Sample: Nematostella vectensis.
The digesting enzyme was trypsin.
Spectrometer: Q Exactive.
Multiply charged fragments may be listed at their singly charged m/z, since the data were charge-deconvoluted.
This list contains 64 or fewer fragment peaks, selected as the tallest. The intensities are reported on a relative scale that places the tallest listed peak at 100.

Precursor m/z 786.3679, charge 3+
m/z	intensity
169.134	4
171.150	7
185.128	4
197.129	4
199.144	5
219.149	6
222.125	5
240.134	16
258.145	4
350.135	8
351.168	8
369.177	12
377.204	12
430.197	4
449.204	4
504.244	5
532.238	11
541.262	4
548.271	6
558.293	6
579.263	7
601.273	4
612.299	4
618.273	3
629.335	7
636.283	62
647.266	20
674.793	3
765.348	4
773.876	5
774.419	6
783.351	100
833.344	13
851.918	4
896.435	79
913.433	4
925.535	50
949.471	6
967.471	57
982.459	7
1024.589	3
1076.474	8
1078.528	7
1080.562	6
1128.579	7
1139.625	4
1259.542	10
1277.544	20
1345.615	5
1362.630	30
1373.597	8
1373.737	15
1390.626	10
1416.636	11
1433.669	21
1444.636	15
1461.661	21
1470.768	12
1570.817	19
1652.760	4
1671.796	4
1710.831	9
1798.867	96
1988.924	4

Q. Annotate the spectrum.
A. 377.20 (y3+ +TEK), 579.26 (y5+ +SD), 636.28 (y6+ +G), 783.35 (y7+ +F), 896.44 (y8+ +L), 967.47 (y9+ +A), 1080.56 (y10+ +L), 1710.83 (y15+), 913.43 (y16++ +D), 1988.92 (y17+ +Y), 240.13 (b2+ +[Gln->pyro-Glu]-QK), 369.18 (b3+ +E), 532.24 (b4+ +Y), 647.27 (b5+ +D), 833.34 (b6+ +W), 1076.47 (b8+ +KD), 1277.54 (b10+ +SN), 1390.63 (b11+ +L), 1461.66 (b12+ +A), 258.15 (y2-H2O+), 618.27 (y6-H2O+), 765.35 (y7-H2O+), 222.13 (b2-H2O+), 351.17 (b3-H2O+), 1259.54 (b10-H2O+), 1373.60 (b11-NH3+), 1444.64 (b12-NH3+), 504.24 (a4+), 1362.63 (a11+), 1433.67 (a12+), 185.13 (int(LA))

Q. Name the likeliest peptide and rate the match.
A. [Gln->pyro-Glu]-QKEYDWKDSNLALFGSDTEK - almost certain

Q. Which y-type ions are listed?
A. y3, y5, y6, y7, y8, y9, y10, y15, y16 and y17.

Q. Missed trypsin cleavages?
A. 2, after K2 and K7.

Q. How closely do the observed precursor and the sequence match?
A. m/z (calc) = 786.3693; error = -1.7 ppm.